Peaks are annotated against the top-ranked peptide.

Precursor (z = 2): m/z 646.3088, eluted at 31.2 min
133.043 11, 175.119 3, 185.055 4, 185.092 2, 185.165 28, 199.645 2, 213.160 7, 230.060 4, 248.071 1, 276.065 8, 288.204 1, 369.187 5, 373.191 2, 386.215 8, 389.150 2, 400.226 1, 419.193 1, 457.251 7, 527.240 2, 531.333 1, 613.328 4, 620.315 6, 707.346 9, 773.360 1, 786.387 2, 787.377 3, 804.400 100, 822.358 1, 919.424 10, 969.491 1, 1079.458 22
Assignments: 804.40 -> y7; 185.17 -> a2; 1079.46 -> y9; 133.04 -> imm C(cam); 919.42 -> y8; 707.35 -> y6; 276.07 -> C[Carbamidomethyl]D internal; 386.22 -> y3; 457.25 -> y4; 213.16 -> b2; 620.32 -> y5; 369.19 -> y3-NH3; 175.12 -> y1; 787.38 -> y7-NH3; 185.09 -> PS internal; 389.15 -> IC[Carbamidomethyl]D internal; 786.39 -> y7-H2O; 373.19 -> b3; 419.19 -> PSYA internal; 248.07 -> C[Carbamidomethyl]D-CO internal
Top hit: VIC[Carbamidomethyl]DPSYAPNR - secure, 99%
Mods: carbamidomethylation on C3; Chemical formula: C55H86N16O18S; Calculated mass: 1290.6027 Da; Precursor error: +0.3 ppm; Explained intensity: 91%; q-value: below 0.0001; Protein match: Rab GDP dissociation inhibitor (G4VC25); Position in protein: 285-295; Order not shown by the fragments: V1-I2, P9-N10

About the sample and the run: Material from Schistosoma mansoni was analysed. Sample conditions: material: esophageal fragment; time: adult, 45 days after mouse infection. Proteins were subjected to digestion with trypsin.